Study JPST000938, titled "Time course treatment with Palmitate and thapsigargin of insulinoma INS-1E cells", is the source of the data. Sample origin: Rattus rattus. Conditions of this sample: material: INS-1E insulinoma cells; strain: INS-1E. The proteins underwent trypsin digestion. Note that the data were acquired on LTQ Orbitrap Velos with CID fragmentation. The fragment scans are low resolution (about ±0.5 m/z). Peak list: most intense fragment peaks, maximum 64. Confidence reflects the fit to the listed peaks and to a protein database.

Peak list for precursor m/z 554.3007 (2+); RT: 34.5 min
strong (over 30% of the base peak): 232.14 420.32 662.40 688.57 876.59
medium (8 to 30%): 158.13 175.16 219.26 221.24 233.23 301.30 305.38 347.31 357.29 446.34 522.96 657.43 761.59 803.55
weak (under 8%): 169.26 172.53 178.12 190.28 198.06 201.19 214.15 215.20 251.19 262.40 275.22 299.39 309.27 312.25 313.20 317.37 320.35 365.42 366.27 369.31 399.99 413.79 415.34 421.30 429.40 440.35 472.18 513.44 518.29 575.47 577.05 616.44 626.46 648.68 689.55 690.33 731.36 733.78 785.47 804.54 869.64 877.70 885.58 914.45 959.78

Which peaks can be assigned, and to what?
175.16 -> y1 +R; 232.14 -> y2 +G; 347.31 -> y3 +D; 446.34 -> y4 +V; 575.47 -> y5 +E; 688.57 -> y6 +L; 420.32 -> b1 +[+304.2054]-D; 662.40 -> b3 +LE; 761.59 -> b4 +V; 876.59 -> b5 +D; 158.13 -> y1-NH3; 214.15 -> y2-H2O; 429.40 -> y4-NH3; 421.30 -> b1 iso1; 689.55 -> y6 iso1; 877.70 -> b5 iso1

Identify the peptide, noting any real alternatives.
[+304.2054]-DLEVDGR - 99%

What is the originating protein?
small monomeric GTPase (Rab9b, D3ZP15, Rattus norvegicus), residues 48 to 54.

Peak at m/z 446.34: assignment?
The ion y4 accounts for m/z 446.34: the last 4 residues (VDGR), charge 1+.